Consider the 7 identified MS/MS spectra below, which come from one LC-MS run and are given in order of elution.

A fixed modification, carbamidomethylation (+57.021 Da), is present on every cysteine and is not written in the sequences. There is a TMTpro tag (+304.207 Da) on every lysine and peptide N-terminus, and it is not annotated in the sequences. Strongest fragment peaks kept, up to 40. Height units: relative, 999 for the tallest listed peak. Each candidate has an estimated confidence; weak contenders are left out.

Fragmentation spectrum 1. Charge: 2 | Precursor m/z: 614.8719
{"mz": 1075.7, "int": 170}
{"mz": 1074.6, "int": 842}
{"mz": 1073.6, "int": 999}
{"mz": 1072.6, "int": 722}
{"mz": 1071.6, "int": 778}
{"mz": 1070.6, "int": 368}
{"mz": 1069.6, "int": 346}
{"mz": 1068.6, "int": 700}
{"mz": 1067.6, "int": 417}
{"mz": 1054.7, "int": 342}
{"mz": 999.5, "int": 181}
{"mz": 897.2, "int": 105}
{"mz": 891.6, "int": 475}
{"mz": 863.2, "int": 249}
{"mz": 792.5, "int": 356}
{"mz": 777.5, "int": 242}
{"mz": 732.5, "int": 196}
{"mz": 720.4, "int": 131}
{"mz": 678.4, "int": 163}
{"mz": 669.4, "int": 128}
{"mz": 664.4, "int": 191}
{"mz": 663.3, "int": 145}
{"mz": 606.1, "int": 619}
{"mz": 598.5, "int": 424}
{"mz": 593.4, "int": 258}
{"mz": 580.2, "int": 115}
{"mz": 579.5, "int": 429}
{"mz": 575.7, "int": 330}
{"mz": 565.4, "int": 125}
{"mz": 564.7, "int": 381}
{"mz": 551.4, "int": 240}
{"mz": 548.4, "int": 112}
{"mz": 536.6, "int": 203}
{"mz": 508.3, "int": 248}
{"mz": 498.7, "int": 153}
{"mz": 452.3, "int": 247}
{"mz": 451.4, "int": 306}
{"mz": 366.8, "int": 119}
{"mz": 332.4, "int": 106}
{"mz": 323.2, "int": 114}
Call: FVLQVYR 0.99
Modified residues: only the fixed ones; Backbone bonds with an ion: 6 of 6; Precursor neutral mass: 1227.729 Da
Explained peaks: y4 at 565.4, y5 at 678.4, y6 at 777.5, b1 at 452.3, b2 at 551.4, b3 at 664.4, b4 at 792.5, b5 at 891.6, b6 at 1054.7, y4-NH3 at 548.4, parent-H2O^2+ at 606.1

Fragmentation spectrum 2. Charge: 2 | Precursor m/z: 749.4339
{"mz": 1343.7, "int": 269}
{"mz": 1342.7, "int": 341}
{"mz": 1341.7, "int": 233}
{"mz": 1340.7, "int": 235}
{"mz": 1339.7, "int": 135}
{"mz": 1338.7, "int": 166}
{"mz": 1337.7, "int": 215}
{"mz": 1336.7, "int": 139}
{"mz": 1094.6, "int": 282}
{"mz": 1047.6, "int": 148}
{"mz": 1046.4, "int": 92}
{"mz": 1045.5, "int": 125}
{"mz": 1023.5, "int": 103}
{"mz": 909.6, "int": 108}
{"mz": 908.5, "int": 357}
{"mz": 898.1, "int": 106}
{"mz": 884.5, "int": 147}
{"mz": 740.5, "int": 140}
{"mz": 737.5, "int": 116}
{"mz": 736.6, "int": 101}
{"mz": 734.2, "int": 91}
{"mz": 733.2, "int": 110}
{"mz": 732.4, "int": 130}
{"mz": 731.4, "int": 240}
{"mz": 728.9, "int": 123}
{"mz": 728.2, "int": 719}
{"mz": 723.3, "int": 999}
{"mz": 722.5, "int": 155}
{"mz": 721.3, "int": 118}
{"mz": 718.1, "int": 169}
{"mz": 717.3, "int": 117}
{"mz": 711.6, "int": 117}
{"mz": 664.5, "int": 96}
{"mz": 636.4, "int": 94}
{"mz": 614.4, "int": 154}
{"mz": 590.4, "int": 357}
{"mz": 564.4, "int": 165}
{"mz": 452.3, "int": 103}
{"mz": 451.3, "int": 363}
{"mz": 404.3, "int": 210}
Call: VADFFYK 0.99
Modified residues: only the fixed ones; Backbone bonds with an ion: 6 of 6; Precursor neutral mass: 1496.853 Da
Explained peaks: y1 at 451.3, y2 at 614.4, y4 at 908.5, y5 at 1023.5, y6 at 1094.6, b1 at 404.3, b3 at 590.4, b4 at 737.5, b5 at 884.5, b6 at 1047.6, parent-H2O^2+ at 740.5, y1 iso1 at 452.3, y4 iso1 at 909.6

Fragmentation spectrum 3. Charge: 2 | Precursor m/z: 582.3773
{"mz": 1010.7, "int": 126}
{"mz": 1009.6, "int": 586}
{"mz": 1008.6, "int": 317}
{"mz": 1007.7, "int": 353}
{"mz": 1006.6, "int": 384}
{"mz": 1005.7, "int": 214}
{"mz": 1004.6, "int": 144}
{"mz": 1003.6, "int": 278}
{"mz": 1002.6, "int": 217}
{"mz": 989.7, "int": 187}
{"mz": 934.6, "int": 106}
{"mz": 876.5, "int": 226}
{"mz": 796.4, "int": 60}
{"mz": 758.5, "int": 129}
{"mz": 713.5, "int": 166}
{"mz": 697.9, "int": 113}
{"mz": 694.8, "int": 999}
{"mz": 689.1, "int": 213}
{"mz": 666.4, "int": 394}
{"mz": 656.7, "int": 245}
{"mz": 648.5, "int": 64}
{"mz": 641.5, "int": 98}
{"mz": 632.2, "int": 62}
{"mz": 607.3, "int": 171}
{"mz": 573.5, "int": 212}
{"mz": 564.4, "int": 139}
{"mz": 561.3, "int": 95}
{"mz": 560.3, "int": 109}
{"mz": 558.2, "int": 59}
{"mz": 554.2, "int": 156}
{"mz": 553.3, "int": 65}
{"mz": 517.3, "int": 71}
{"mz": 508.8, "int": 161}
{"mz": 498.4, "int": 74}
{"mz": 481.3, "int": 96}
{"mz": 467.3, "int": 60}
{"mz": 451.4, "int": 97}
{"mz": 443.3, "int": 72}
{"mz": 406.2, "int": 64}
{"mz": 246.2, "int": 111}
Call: TFLPLLR 0.98
Modified residues: only the fixed ones; Backbone bonds with an ion: 5 of 6; Precursor neutral mass: 1162.740 Da
Explained peaks: y4 at 498.4, y6 at 758.5, b1 at 406.2, b2 at 553.3, b3 at 666.4, b5 at 876.5, b6 at 989.7, y4-NH3 at 481.3, b3-H2O at 648.5, parent-H2O^2+ at 573.5

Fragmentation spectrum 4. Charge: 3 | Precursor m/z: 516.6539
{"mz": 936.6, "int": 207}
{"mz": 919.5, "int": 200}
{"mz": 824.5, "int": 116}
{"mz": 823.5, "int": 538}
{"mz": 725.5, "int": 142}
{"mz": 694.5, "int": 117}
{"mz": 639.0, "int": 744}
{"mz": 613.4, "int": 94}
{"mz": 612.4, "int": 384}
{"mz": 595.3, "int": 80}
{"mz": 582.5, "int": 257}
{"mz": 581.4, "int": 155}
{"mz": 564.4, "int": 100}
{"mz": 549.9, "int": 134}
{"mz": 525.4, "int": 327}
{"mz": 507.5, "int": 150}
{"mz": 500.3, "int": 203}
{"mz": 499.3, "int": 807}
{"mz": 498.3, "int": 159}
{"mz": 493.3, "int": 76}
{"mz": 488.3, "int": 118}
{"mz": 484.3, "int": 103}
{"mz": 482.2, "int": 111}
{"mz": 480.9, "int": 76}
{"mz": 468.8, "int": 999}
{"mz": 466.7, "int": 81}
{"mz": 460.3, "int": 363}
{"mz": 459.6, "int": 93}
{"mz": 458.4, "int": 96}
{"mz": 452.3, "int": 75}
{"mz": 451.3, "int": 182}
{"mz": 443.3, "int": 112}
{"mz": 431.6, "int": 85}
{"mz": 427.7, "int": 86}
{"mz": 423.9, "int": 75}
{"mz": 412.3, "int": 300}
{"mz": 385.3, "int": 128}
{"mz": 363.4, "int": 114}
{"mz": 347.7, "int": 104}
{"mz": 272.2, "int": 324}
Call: LYIELLNLPR 0.99
Modified residues: only the fixed ones; Backbone bonds with an ion: 7 of 9; Precursor neutral mass: 1546.940 Da
Explained peaks: y2 at 272.2, y3 at 385.3, y4 at 499.3, y5 at 612.4, y6 at 725.5, y6^2+ at 363.4, y7^2+ at 427.7, y8^2+ at 484.3, b2 at 581.4, b3 at 694.5, b4 at 823.5, b4^2+ at 412.3, b5 at 936.6, b5^2+ at 468.8, b6^2+ at 525.4, b7^2+ at 582.5, b8^2+ at 639.0, y5-NH3 at 595.3, y4 iso1 at 500.3, y5 iso1 at 613.4, b4 iso1 at 824.5

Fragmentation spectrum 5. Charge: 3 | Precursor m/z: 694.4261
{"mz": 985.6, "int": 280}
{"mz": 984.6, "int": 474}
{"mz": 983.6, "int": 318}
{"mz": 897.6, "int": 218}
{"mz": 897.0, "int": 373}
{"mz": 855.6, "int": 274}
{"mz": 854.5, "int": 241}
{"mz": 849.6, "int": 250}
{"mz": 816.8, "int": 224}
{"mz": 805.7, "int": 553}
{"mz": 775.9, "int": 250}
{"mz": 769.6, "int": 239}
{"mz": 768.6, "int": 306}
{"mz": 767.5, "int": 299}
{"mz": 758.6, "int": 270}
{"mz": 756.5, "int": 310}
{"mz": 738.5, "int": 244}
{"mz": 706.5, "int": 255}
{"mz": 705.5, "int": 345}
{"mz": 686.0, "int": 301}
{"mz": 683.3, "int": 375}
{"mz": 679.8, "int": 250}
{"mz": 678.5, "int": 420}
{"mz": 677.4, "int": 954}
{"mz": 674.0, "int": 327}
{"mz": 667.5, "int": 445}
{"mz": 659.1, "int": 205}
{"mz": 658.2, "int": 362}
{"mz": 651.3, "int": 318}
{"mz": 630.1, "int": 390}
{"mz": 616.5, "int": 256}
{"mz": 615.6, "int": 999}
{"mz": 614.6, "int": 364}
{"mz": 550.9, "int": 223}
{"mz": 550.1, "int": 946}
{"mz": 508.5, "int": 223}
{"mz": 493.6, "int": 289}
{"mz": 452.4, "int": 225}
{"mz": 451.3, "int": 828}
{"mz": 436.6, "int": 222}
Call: LILNINIESPVVSIPR 0.90
Modified residues: only the fixed ones; Backbone bonds with an ion: 6 of 15; Precursor neutral mass: 2080.256 Da
Explained peaks: y7 at 767.5, y8 at 854.5, y9 at 983.6, y14^2+ at 775.9, b4 at 758.6, b8^2+ at 614.6, b9^2+ at 658.2, b12^2+ at 805.7

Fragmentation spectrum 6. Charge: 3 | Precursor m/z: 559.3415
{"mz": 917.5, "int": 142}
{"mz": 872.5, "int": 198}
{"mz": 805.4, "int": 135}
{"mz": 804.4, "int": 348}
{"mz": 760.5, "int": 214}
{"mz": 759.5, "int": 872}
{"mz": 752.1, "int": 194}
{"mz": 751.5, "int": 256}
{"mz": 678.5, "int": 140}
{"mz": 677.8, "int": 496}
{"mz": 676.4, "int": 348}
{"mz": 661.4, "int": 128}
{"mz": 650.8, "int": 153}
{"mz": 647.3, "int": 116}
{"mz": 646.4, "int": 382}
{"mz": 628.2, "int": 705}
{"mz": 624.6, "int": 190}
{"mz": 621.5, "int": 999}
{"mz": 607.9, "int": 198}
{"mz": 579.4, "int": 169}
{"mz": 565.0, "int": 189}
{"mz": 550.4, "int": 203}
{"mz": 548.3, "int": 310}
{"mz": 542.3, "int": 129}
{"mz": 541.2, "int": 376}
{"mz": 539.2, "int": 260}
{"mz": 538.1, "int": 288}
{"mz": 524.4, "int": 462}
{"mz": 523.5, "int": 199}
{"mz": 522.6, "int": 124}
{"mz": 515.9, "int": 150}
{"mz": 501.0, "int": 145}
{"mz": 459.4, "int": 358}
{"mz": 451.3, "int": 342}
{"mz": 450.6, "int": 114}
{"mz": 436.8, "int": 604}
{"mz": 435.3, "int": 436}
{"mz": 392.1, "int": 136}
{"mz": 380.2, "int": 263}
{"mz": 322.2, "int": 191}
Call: DLLILQQLLM[Oxidation]R 0.99
Modified residues: oxidation on M10; Backbone bonds with an ion: 8 of 10; Precursor neutral mass: 1675.003 Da
Explained peaks: y2 at 322.2, y3 at 435.3, y4 at 548.3, y5 at 676.4, y6 at 804.4, y7 at 917.5, y7^2+ at 459.4, y8^2+ at 515.9, b3 at 646.4, b4 at 759.5, b5 at 872.5, b5^2+ at 436.8, b6^2+ at 501.0, b7^2+ at 565.0, b8^2+ at 621.5, b9^2+ at 677.8, b10^2+ at 751.5, b3 iso1 at 647.3, b4 iso1 at 760.5, y6 iso1 at 805.4

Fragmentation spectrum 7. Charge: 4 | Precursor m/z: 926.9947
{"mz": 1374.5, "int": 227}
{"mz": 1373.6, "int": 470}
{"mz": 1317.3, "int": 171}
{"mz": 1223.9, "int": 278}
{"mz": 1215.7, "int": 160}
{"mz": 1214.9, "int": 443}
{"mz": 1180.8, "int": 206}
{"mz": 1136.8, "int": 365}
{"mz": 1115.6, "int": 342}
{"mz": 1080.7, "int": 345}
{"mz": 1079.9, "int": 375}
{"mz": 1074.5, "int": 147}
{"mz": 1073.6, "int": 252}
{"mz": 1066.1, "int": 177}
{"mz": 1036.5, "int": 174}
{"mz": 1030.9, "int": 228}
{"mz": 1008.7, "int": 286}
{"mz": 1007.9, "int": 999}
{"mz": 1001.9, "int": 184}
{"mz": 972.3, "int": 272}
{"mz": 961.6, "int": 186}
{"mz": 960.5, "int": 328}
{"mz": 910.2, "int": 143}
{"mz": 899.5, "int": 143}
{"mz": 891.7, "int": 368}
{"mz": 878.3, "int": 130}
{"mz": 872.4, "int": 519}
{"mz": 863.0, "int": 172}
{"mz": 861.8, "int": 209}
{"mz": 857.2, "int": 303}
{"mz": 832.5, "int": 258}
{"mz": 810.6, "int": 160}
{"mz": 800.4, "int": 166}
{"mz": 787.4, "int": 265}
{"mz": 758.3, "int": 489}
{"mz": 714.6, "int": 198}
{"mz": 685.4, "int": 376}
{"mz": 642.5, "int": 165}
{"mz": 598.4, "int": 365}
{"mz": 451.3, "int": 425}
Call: KIDLDSDGFLTESELSSWIQM[Oxidation]SFK 0.99
Modified residues: oxidation on M21; Backbone bonds with an ion: 12 of 23; Precursor neutral mass: 3703.950 Da
Explained peaks: y1 at 451.3, y2 at 598.4, y3 at 685.4, y4 at 832.5, y5 at 960.5, y6 at 1073.6, b9^2+ at 800.4, b10^2+ at 857.2, b12^2+ at 972.3, b14^2+ at 1079.9, b15^2+ at 1136.8, b17^2+ at 1223.9, b19^2+ at 1373.6, b17-H2O^2+ at 1214.9, y5 iso1 at 961.6, y6 iso1 at 1074.5

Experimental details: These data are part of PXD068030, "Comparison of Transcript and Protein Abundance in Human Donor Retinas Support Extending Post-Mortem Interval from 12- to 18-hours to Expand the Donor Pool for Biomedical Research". The sample was sourced from Homo sapiens. Digestion was done with trypsin. Mass spectrometer Orbitrap Eclipse, fragmentation CID. Expect fragment mass errors of up to 0.5 m/z.